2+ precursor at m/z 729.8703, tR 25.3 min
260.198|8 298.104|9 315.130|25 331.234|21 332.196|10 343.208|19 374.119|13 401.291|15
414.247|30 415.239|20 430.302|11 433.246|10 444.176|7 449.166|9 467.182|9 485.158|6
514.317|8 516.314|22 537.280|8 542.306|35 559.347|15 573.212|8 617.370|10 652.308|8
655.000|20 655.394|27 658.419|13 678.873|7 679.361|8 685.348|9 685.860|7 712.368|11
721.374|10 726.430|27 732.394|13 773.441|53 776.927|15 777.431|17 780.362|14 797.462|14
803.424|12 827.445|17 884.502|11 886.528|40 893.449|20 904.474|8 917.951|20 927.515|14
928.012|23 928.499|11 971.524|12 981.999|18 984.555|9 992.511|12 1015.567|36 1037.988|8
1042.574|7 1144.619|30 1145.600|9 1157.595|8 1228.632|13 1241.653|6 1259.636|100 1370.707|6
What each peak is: y2 (260.198), y3 (331.234), y4 (430.302), y5 (559.347), y6 (658.419), y7 (773.441), y8 (886.528), y9 (1015.567), y10 (1144.619), y11 (1259.636), b3 (315.130), b4 (444.176), b5 (573.212), y12-H2O++ (685.348), b3-NH3 (298.104), internal DEE (374.119)
Proposed peptide: AQDEEIDVEVALK (confidence 99%)
Mods: none | Monoisotopic mass: 1457.7250 Da | Error: +0.7 ppm | Intensity explained: 38% | Bonds covered: 10 of 12 | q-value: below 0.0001 | Taxon: Myxococcus xanthus
Looks chimeric with: AFITVTPVKADASSAALQAPAR (3+, m/z 729.07): b3 (332.196), y3 (343.208), y4 (414.247), b4 (433.246), y5 (542.306), y6 (655.394), y7 (726.430), y8 (797.462), y9 (884.502), y10 (971.524), y12 (1157.595), y13 (1228.632)

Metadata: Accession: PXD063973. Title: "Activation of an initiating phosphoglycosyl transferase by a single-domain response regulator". Sample organism: Myxococcus xanthus DK 1622. Experimental condition: strain: DK1622 background; material: cells. The proteins underwent trypsin digestion. Run on Orbitrap Exploris 480, fragmented with HCD.